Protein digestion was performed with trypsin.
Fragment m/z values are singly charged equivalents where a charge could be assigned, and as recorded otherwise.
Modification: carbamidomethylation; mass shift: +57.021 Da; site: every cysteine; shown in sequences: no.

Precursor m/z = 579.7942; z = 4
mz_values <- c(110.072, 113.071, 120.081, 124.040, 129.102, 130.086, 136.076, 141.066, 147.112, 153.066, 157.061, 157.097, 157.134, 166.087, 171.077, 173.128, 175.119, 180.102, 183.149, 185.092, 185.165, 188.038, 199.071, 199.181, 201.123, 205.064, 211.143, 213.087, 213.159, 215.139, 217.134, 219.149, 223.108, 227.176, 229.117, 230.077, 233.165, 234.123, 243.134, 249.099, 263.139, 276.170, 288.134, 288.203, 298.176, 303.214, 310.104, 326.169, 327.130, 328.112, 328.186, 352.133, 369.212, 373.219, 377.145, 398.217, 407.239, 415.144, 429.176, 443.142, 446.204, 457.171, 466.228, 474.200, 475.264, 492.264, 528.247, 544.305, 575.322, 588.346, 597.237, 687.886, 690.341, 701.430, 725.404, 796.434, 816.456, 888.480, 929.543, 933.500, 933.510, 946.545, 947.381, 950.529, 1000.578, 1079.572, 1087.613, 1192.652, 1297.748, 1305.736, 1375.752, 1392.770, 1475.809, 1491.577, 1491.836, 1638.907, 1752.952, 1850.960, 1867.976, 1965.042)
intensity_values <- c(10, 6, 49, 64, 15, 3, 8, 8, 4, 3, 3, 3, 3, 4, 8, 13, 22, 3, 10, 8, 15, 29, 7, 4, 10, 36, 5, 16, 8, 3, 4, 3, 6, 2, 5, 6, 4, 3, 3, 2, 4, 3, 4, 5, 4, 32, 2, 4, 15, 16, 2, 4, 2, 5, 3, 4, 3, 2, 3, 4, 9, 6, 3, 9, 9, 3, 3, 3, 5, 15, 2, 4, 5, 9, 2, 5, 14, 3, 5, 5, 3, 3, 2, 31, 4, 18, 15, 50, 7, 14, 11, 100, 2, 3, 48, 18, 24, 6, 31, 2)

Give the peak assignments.
175.119: y1 +R
276.170: y2 +T
373.219: y3 +P
407.239: y7^2+
950.529: y8 +H
1079.572: y9 +E
1192.652: y10 +L
1305.736: y11 +I
1392.770: y12 +S
1491.836: y13 +V
1638.907: y14 +F
1752.952: y15 +N
1867.976: y16 +D
1965.042: y17 +P
205.064: b2 +GM[+15.9949]
352.133: b3 +F
725.404: y6-17
933.500: y8-17
1375.752: y12-17
687.886: y12-18^2+
1850.960: y16-17
141.066: b2-64
288.134: b3-64
173.128: SI-28 internal
185.092: PD-28 internal
199.181: IL-28 internal
201.123: SI internal
213.087: PD internal
215.139: LE-28 internal
227.176: IL internal
230.077: DN internal
243.134: LE internal
327.130: PDN internal
377.145: DNF internal
474.200: FPDN internal
110.072: H immonium
120.081: F immonium

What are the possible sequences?
GM[+15.9949]FPDNFVSILEHANVRPTR, probability 0.99

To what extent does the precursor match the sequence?
Theory gives m/z 579.7943; the error is then -0.2 ppm.

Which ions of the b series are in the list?
b2 and b3.

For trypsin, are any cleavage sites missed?
None.